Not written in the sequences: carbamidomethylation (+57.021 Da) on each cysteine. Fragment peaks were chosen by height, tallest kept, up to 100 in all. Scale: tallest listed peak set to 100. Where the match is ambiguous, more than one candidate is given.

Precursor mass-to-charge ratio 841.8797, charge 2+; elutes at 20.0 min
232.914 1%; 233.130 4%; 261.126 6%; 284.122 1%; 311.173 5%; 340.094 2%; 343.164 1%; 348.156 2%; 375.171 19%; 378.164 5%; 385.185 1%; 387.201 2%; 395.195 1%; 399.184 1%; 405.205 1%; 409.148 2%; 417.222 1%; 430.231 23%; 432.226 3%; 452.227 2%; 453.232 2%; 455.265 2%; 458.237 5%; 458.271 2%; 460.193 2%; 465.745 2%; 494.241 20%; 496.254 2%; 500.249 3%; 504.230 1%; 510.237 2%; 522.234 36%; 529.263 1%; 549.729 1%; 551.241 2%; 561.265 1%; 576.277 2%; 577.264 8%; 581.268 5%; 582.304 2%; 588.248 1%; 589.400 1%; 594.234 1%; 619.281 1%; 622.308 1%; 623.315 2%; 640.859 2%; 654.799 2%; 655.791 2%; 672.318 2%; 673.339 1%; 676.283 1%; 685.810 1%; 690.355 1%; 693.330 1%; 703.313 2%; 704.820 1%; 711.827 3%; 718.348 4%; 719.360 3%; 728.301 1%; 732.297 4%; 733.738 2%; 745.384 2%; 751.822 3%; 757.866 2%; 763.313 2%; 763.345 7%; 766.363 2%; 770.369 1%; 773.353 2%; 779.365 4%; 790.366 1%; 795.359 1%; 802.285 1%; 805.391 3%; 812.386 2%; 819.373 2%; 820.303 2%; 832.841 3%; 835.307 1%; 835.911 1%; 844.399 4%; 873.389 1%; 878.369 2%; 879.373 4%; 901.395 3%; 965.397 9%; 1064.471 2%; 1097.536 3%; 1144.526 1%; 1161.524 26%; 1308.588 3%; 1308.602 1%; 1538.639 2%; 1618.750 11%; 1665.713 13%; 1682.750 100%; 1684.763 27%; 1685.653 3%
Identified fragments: 1682.75 prec, 522.23 b4, 1161.52 y10, 430.23 y4, 494.24 a4, 375.17 b3, 965.40 y8, 577.26 y5, 763.35 y6, 261.13 b2, 581.27 y10²⁺, 458.24 b4-CH4SO, 311.17 b3-CH4SO, 718.35 b6, 732.30 internal PVSDWM[Oxidation], 233.13 a2, 805.39 b7, 1308.59 y11, 711.83 y12²⁺, 878.37 y7, 1064.47 y9, 654.80 y11²⁺, 703.31 y12-NH3²⁺, 619.28 b5, 399.18 internal PVSD, 284.12 internal PDA, 504.23 b4-H2O
Sequence: M[Oxidation]INFPVSDWM[Oxidation]PDAK [very strong]
PTMs: oxidation on M1 and oxidation on M10
Chemical formula: C75H111N17O23S2
Calculated monoisotopic mass: 1681.7480 Da
Precursor error: -1.9 ppm
Explained intensity: 62%
Bond coverage: 9 of 13
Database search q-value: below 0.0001
Taxon: Akkermansia muciniphila
Measured neutral mass: 1681.745 Da
Stretches of unproven order: M1-I2, P11-K14

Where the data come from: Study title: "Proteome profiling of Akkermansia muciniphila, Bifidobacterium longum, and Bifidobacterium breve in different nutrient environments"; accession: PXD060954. The sample analysed here came from Akkermansia muciniphila ATCC BAA-835. Sample conditions: strain: ATCC BAA-835; treatment: monoculture; medium: BHI base medium; material: cell pellet; time: 24 h. Enzymatic digestion was performed using trypsin. MS used: timsTOF Pro.